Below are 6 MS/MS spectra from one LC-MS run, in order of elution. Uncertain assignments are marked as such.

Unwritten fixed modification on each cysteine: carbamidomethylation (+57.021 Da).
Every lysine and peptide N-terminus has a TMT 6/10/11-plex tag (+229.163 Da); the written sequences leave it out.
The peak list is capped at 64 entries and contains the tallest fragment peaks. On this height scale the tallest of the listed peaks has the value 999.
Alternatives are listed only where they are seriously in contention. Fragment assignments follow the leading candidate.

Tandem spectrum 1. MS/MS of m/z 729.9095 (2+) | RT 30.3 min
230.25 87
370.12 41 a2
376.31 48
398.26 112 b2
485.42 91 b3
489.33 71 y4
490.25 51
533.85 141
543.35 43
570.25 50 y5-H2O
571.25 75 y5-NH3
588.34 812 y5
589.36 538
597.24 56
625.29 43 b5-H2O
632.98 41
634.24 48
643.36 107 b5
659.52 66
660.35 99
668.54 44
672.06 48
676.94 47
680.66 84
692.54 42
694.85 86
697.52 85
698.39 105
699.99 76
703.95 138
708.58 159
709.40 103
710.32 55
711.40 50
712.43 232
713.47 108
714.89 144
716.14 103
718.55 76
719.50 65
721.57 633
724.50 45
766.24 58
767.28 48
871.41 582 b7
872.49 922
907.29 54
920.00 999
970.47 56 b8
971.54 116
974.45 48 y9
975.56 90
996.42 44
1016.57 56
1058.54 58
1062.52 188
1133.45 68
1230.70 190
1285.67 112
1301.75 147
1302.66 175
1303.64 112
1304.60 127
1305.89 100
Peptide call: PASGTLDVSLNR (likely, 65%)

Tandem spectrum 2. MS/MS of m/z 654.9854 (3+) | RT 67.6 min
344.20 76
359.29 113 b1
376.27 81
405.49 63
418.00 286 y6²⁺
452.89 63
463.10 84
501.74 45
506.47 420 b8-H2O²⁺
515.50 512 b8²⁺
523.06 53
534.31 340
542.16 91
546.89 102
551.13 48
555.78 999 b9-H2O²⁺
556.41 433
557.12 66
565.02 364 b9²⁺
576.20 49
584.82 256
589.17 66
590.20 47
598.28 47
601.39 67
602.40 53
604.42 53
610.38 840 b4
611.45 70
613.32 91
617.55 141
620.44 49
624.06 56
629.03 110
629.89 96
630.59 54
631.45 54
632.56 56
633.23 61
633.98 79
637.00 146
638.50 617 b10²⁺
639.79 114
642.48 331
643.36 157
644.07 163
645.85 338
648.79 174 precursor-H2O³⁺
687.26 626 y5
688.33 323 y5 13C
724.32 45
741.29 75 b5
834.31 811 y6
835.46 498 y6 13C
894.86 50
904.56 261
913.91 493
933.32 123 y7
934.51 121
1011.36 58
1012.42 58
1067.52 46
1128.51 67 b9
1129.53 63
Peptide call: EPGPMSNSVFPDNWR with an M+1 precursor (near certain, 99%)
Modifications: only the fixed ones; Intensity explained: 55%; Bond coverage: 6 of 14; Protein match: Serine/threonine-protein kinase 3 (Stk3, Q9JI10); Species: Mus musculus; Order not fixed by the main ion series: P2-P4, S6-S8, P11-R15

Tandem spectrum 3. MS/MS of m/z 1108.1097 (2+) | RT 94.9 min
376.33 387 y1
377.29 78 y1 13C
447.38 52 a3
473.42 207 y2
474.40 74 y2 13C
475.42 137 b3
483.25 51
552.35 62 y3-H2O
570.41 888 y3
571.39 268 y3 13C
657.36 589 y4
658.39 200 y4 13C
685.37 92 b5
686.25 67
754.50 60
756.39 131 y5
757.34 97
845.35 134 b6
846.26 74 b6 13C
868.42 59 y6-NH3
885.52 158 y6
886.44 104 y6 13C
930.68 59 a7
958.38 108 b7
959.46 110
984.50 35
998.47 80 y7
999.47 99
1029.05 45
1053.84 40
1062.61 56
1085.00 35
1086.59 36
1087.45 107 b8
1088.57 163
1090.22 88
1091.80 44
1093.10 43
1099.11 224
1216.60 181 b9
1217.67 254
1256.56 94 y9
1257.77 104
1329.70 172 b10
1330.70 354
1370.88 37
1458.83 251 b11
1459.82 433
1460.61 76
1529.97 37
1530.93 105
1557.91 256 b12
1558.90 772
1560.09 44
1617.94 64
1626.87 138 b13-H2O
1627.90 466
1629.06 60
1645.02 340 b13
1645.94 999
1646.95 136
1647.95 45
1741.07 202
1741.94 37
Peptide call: TGSPLCIEEIEVSPPK with an M+1 precursor (near certain, 99%)
Modifications: only the fixed ones; Intensity explained: 50%; Bond coverage: 12 of 15; Protein match: All-trans-retinol dehydrogenase [NAD(+)] ADH4 (Adh4, Q9QYY9); Species: Mus musculus; Order not fixed by the main ion series: T1-S3, P4-L5

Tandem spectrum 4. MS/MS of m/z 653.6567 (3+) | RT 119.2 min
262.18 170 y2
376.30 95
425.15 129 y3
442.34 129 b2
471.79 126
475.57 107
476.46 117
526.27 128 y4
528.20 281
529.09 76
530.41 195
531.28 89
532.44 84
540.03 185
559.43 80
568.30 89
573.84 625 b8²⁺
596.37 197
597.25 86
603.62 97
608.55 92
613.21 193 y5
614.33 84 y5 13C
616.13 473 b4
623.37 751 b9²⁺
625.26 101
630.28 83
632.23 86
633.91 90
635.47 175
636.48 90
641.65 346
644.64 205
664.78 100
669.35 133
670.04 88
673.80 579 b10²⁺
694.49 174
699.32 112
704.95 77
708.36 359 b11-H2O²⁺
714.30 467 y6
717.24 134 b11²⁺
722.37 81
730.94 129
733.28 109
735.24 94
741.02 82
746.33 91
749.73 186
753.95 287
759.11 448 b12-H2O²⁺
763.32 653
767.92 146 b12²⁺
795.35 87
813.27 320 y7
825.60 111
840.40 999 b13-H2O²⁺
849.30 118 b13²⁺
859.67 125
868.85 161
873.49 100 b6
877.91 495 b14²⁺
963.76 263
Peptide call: LVSSPCCIVTSTYGW (very likely, 90%)
Modifications: only the fixed ones; Precursor mass error: +0.1 ppm; Intensity explained: 52%; Bond coverage: 10 of 14; Protein match: Heat shock protein HSP 90-beta (Hsp90ab1, P11499); Species: Mus musculus; Order not fixed by the main ion series: L1-V2, P5-C6, C7-I8

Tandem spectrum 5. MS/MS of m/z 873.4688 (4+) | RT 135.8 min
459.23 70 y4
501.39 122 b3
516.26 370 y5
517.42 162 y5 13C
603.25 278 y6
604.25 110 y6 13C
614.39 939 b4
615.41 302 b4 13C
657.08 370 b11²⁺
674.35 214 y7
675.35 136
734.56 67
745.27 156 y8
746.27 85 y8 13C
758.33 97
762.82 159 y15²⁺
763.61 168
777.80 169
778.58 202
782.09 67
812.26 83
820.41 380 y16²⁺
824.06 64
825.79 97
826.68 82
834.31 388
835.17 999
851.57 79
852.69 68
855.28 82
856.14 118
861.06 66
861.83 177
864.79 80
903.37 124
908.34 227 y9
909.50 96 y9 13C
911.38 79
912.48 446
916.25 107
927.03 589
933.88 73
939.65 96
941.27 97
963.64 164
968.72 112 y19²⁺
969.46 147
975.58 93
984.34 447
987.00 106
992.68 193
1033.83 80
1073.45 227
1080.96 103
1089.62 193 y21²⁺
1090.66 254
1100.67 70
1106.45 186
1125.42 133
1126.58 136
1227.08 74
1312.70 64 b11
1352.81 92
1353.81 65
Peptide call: TVAIPSGESQINQIALNPTGTFLYAASGNAVR with an M+1 precursor (toss-up, 60%) / TVAIPSGESQINQIALN(+0.98)PTGTFLYAASGNAVR (long shot, 15%) / TVAIPSGESQIN(+0.98)QIALNPTGTFLYAASGNAVR (long shot, 5%)

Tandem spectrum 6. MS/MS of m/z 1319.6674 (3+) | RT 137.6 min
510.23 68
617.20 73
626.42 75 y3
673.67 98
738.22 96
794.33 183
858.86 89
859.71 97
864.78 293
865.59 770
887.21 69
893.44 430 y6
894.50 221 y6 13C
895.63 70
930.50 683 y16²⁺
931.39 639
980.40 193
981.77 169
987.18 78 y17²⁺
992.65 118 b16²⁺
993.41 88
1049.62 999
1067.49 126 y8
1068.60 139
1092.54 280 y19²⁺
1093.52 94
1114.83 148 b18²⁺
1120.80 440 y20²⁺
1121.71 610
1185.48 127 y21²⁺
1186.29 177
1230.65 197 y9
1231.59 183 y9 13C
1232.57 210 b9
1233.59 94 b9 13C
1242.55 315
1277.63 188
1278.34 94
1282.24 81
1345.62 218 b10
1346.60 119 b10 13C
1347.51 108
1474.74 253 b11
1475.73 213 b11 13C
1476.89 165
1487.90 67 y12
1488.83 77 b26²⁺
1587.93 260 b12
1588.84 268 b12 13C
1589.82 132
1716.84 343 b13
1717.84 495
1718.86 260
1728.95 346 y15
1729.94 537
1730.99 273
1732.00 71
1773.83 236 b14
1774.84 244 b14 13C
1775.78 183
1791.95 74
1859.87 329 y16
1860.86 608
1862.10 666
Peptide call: LDDQSEDEALELEGPLIMPGSGSIYSSPGLYSK with an M+1 precursor (very likely, 90%)
Modifications: only the fixed ones; Intensity explained: 41%; Bond coverage: 15 of 32; Protein match: Fermitin family homolog 2 (Fermt2, Q8CIB5); Species: Mus musculus; Order not fixed by the main ion series: L1-A9, P15-L16, P19-S21, G22-I24, P28-L30, Y31-K33

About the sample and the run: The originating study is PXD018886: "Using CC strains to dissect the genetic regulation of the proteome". The sample analysed here came from Mus musculus. Sample details: material: liver; strain: Collaborative Cross inbred strains (mixed); mixed: 10 Collaborative Cross mice of both sexes plus pooled reference channel. The peptides come from proteins digested with trypsin. Spectra were acquired by CID fragmentation; the instrument was Orbitrap Fusion Lumos. Low-resolution MS/MS; allow 0.5 m/z on fragment masses.